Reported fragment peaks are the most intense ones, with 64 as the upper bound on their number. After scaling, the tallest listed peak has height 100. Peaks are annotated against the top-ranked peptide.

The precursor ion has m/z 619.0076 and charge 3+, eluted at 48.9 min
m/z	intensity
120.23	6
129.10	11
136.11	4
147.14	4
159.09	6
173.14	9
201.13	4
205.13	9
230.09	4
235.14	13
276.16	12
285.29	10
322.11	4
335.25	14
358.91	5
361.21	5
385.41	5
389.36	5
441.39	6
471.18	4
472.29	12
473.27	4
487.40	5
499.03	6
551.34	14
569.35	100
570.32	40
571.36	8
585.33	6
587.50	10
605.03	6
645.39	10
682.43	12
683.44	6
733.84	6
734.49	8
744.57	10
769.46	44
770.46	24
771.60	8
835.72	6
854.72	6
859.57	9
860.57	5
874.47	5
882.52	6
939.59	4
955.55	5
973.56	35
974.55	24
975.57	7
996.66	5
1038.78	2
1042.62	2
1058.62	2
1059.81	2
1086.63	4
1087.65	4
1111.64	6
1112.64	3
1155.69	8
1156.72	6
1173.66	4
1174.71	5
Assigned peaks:
147.14,y1
335.25,y3
472.29,y4
569.35,y5
285.29,y5(2+)
682.43,y6
769.46,y7
385.41,y7(2+)
882.52,y8
939.59,y9
996.66,y10
499.03,y10(2+)
1111.64,y11
854.72,y18(2+)
205.13,b2
276.16,b3
389.36,b4
645.39,b7
744.57,b8
859.57,b9
973.56,b11
487.40,b11(2+)
1086.63,b12
1173.66,b13
587.50,b13(2+)
129.10,y1-H2O
230.09,y2-H2O
955.55,b11-H2O
1155.69,b13-H2O
551.34,y5-H2O or y17(3+)
473.27,y4+i
570.32,y5+i
770.46,y7+i
860.57,b9+i
974.55,b11+i
1087.65,b12+i
1112.64,y11+i
1156.72,b13-H2O+i
Proposed sequence: FGALKGAVDGGLSIPHSTK
Certainty: very strong
PTMs: none | Elemental formula: C83H135N23O25 | Calculated monoisotopic mass: 1853.9999 Da | Precursor mass error: +0.6 ppm | Bond coverage: 15 of 18 | Organism: Homo sapiens | Neutral mass: 1854.001 Da | Residues the ladder does not order: K5-A7, S17-T18

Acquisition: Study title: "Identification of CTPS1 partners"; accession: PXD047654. Derived from Homo sapiens. Experimental condition: strain: HEK293T; material: cells; extract: GFP-Trap immunoprecipitate, on-bead tryptic digest. Digestion: trypsin. MS2 spectra: HCD, acquired on Orbitrap Fusion. Fragments were measured at unit resolution, so match them within 0.5 m/z.